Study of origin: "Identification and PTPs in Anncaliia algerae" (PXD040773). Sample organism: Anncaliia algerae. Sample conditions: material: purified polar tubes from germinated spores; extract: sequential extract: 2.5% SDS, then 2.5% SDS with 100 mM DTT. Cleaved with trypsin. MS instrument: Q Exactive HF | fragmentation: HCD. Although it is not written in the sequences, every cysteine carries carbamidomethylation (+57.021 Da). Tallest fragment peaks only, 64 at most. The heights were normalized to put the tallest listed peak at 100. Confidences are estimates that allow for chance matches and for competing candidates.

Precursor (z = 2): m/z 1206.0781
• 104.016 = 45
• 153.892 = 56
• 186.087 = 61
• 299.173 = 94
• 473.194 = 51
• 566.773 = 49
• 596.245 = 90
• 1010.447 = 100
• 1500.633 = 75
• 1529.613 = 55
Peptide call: NAITGLEVLDFNNTEALCSSSR
P(correct): 0.60
Neutral mass: 2410.142 Da
Explained peaks:
| m/z | ion |
|---|---|
| 1010.447 | y9 |
| 299.173 | b3 |
| 596.245 | y5 |
| 1500.633 | y13 |
| 186.087 | b2 |